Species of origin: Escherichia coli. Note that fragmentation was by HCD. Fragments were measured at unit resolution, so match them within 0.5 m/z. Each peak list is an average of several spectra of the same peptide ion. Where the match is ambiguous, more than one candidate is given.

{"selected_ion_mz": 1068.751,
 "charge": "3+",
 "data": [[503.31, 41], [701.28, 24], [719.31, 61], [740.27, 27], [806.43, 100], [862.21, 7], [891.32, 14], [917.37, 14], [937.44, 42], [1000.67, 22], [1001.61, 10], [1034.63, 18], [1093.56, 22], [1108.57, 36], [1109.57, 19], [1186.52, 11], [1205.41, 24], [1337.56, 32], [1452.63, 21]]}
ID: NASNDGSEGMLGAGTGM(ox)DAN(deam)GGN(deam)GNMSSEEQAR
Confidence: 0.40
Runners-up: N(deam)ASNDGSEGMLGAGTGM(ox)DANGGN(deam)GNMSSEEQAR - 0.20; NASN(deam)DGSEGMLGAGTGM(ox)DANGGN(deam)GNMSSEEQAR - 0.10; NASNDGSEGMLGAGTGM(ox)DAN(deam)GGNGN(deam)MSSEEQAR - 0.05
These differ only in where the modification sits.
Assigned peaks (best match): 503.31 -> y4, 719.31 -> y6, 806.43 -> y7, 937.44 -> y8, 1108.57 -> y10, 1337.56 -> y13, 1452.63 -> y14, 1000.67 -> y20^2, 1186.52 -> b13-H2O, 701.28 -> y6-H2O or b16-H2O^2, 1109.57 -> y10 13C